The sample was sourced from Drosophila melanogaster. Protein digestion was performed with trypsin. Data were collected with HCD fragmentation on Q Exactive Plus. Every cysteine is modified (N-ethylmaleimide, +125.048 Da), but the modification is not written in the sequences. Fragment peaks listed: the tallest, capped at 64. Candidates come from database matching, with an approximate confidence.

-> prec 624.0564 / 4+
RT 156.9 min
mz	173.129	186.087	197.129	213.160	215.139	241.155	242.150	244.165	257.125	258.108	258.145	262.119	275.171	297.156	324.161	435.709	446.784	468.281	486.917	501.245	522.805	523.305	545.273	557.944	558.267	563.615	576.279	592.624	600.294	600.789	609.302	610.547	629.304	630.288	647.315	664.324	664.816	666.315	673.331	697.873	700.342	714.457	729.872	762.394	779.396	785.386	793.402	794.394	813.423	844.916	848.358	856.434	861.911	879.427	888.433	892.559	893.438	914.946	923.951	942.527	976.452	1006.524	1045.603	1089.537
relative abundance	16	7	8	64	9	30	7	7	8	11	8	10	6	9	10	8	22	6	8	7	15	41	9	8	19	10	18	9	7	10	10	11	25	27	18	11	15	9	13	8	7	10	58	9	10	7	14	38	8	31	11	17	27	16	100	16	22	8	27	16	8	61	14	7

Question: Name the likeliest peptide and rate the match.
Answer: QSVFNAASTELQQLKDM(+15.99)SSHQK, secure, 99%

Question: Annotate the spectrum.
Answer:
186.09: internal NA
242.15: internal LQ
257.13: internal QQ
258.15: y(2)-NH3
262.12: internal FN
275.17: y(2)
297.16: b(3)-H2O
486.92: y(12)³⁺
545.27: y(9)²⁺
558.27: b(5)-H2O
563.62: y(14)³⁺
576.28: b(5)
592.62: y(15)³⁺
600.29: y(10)-H2O²⁺
600.79: y(10)-NH3²⁺
609.30: y(10)²⁺
629.30: b(6)-H2O
630.29: b(6)-NH3
647.32: b(6)
664.32: y(11)-H2O²⁺
664.82: y(11)-NH3²⁺
673.33: y(11)²⁺
697.87: y(12)-CH4SO²⁺
700.34: b(7)-H2O
729.87: y(12)²⁺
762.39: y(13)-CH4SO²⁺
785.39: y(13)-H2O²⁺
794.39: y(13)²⁺
844.92: y(14)²⁺
848.36: y(7)
856.43: y(15)-CH4SO²⁺
879.43: y(15)-H2O²⁺
888.43: y(15)²⁺
914.95: y(16)-H2O²⁺
923.95: y(16)²⁺
976.45: y(8)
1089.54: y(9)

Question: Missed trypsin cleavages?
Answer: Uncut after K15; total 1.

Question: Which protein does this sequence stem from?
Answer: Kinesin heavy chain (Khc, P17210), residues 543 to 564.

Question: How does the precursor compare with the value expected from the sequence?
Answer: Theoretical m/z = 624.0564, thus error = 0.0 ppm.

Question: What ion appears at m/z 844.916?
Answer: Peak at m/z 844.916, assigned y(14)²⁺: the last 14 residues (TELQQLKDMSSHQK), charge 2+.